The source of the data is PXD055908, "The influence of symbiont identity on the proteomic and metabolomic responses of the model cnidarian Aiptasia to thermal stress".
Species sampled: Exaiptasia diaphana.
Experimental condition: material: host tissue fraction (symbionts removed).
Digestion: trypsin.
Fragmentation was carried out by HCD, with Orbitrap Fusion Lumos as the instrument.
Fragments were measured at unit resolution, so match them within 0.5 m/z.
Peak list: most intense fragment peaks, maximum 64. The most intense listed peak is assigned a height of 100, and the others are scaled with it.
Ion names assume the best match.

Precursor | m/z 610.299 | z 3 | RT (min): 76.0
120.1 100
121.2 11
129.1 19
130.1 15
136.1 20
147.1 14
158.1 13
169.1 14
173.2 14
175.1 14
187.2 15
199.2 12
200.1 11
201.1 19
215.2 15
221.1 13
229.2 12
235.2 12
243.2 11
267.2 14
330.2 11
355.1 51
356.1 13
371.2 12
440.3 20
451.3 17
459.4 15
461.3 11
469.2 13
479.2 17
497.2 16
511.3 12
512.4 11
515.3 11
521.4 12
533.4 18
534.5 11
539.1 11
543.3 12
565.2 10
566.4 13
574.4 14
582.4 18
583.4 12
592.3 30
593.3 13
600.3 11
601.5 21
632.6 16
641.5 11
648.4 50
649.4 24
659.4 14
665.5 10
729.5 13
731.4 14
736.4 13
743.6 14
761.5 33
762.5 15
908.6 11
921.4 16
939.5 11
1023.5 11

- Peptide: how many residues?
  Peptide length = 16 residues.

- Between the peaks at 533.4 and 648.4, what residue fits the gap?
  gap=115.0; residue=aspartate (D); residue mass=115.0

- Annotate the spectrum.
  147.1  y1
533.4  y5
267.2  y5²⁺
648.4  y6
761.5  y7
908.6  y8
1023.5  y9
659.4  b6
921.4  b8
461.3  b8²⁺
515.3  y5-H2O
173.2  a2
120.1  immonium F
649.4  y6 isotope
762.5  y7 isotope

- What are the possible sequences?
  VTLEDTFDFLDSEVAK
Posterior probability: 0.99

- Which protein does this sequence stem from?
  Uncharacterized protein (A0A913Y7F2), residues 467 to 482; the same sequence is also encoded elsewhere (other genes: 1).

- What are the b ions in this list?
  b6 and b8.